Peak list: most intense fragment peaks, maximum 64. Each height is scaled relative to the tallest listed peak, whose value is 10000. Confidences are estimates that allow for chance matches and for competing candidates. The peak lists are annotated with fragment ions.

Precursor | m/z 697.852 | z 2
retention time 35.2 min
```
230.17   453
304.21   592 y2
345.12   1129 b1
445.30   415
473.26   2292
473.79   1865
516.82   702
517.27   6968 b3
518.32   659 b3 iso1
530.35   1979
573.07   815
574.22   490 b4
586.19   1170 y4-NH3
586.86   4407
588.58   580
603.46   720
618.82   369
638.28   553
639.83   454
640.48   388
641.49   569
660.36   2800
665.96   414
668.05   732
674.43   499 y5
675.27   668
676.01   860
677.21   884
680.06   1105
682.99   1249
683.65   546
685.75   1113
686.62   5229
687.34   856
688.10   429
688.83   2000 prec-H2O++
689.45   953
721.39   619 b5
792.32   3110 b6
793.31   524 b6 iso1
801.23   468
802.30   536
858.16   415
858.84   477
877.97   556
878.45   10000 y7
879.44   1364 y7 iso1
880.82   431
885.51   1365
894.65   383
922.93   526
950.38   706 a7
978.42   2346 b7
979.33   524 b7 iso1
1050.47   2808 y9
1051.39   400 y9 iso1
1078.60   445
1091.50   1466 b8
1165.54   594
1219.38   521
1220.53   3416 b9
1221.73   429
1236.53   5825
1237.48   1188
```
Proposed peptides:
#1 (+229.16)-DGDGFAWIER: firm
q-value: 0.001; From protein: tRNA-modifying protein YgfZ (ygfZ, Q8XD41); Organism: Escherichia coli; Observed mass: 1393.689 Da

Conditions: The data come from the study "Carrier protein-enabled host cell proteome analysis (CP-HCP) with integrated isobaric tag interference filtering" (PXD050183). The material is from Escherichia coli. Conditions of this sample: strain: DH5-alpha; material: cell lysate digest; medium: LB broth. Digest: trypsin. MS2 spectra: CID, acquired on Orbitrap Fusion. Low-resolution MS/MS; allow 0.5 m/z on fragment masses.